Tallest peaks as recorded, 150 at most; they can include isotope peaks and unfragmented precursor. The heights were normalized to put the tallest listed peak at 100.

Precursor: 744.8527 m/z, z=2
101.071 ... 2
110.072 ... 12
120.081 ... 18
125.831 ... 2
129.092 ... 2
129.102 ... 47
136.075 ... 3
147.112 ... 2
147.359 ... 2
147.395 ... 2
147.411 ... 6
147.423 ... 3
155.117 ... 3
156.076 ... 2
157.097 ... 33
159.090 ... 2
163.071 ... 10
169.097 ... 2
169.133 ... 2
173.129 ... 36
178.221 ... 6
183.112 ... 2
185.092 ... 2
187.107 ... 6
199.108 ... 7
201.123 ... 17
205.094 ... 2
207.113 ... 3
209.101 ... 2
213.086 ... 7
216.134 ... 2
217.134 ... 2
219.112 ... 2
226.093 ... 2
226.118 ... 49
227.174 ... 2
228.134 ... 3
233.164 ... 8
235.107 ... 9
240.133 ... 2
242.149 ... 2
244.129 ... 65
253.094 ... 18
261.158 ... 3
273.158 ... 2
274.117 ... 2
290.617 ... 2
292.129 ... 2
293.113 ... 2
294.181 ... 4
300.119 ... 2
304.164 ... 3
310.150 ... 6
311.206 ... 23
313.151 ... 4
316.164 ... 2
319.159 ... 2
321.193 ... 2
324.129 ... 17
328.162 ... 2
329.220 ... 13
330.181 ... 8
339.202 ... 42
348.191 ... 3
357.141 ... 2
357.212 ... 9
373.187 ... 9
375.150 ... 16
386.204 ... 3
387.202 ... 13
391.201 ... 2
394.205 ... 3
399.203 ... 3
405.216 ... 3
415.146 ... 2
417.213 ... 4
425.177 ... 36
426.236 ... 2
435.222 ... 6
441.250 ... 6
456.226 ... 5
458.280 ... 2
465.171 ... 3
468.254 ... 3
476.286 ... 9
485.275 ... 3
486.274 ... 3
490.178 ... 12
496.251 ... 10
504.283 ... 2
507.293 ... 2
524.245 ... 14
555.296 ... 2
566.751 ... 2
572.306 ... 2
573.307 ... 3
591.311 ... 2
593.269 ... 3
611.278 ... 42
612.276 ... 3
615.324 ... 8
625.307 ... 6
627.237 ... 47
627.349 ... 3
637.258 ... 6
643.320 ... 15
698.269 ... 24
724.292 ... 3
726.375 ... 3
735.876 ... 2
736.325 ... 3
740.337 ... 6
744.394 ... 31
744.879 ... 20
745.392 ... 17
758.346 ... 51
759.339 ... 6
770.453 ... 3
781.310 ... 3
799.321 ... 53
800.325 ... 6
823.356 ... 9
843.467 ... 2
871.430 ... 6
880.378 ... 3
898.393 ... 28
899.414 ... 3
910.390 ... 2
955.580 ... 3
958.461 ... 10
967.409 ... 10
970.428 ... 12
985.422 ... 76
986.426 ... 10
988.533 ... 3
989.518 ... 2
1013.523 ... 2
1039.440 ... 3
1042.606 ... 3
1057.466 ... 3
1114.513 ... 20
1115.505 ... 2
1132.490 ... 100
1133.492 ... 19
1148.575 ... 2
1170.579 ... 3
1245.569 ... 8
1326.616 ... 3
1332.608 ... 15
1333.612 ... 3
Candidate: GVSIFSVTAHDPDSG, probability 0.99
Modifications: none | Matched intensity: 65% | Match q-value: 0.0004 | Order not shown by the fragments: G1-V2, P12-D13, S14-G15
Peaks accounted for:
* 110.072 = immonium H
* 120.081 = immonium F
* 129.102 = a2
* 157.097 = b2
* 163.071 = y2
* 169.097 = VS-H2O internal
* 173.129 = SI-CO internal
* 183.112 = SI-H2O internal
* 185.092 = DP-CO internal
* 187.107 = VS internal
* 201.123 = SI internal
* 207.113 = FS-CO internal
* 209.101 = AH internal
* 213.086 = DP internal
* 216.134 = a3
* 226.118 = b3-H2O
* 233.164 = IF-CO internal
* 235.107 = FS internal
* 244.129 = b3
* 253.094 = HD internal
* 261.158 = IF internal
* 300.119 = PDS internal
* 310.150 = TAH internal
* 324.129 = AHD internal
* 329.220 = a4
* 330.181 = SIF-H2O internal
* 339.202 = b4-H2O
* 348.191 = SIF internal
* 357.141 = y4-H2O
* 357.212 = b4
* 375.150 = y4
* 415.146 = DPDS internal
* 425.177 = TAHD internal
* 435.222 = SIFS internal
* 465.171 = HDPD internal
* 476.286 = a5
* 486.274 = b5-H2O
* 490.178 = y5
* 504.283 = b5
* 566.751 = y11^2
* 573.307 = b6-H2O
* 591.311 = b6
* 627.237 = y6
* 698.269 = y7
* 781.310 = y8-H2O
* 799.321 = y8
* 800.325 = y8 iso1
* 880.378 = y9-H2O
* 898.393 = y9
* 967.409 = y10-H2O
* 985.422 = y10
* 986.426 = y10 iso1
* 1132.490 = y11
* 1133.492 = y11 iso1
* 1245.569 = y12
* 1332.608 = y13
* 1333.612 = y13 iso1

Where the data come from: The sample: run type: standard; material: synthetic tryptic peptide pool. Acquisition details: instrument Orbitrap Fusion ETD, fragmentation HCD. These are synthetic peptides, not a digest.